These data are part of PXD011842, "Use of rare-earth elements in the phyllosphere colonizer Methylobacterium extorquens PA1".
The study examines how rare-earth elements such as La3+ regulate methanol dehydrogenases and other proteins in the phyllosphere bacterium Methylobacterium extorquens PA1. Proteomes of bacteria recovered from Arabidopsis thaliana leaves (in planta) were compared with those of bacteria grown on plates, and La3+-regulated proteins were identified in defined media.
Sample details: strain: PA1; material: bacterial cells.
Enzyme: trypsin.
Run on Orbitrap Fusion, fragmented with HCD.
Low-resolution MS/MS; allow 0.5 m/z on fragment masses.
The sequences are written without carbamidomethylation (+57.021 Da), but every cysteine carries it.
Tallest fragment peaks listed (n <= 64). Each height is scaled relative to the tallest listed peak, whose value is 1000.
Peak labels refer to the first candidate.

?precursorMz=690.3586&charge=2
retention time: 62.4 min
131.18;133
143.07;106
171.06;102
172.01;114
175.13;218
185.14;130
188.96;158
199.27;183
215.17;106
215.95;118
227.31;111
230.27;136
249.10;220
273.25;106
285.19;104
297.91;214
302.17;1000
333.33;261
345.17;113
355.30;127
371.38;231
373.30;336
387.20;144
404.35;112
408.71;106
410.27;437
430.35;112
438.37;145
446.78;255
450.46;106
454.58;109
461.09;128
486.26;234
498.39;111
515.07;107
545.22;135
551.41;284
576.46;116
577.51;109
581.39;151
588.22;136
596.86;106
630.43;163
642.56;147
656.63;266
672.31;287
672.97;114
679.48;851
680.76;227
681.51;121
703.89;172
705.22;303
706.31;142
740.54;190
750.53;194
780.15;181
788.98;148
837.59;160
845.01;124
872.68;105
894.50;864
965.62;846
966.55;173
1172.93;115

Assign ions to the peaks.
175.13: y1, 333.33: y3, 404.35: y4, 551.41: y5, 679.48: y7, 750.53: y8, 837.59: y9, 894.50: y10, 965.62: y11, 302.17: b3, 486.26: b5, 630.43: b7, 410.27: y9-H2O(2+), 740.54: b9-H2O, 681.51: p-H2O(2+), 966.55: y11 M+1

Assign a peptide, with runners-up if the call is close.
GMILAGSAGAFAASR [almost certain]

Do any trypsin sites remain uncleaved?
Zero missed sites.

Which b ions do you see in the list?
b3, b5 and b7.

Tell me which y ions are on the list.
y1, y3, y4, y5, y7, y8, y9, y10 and y11.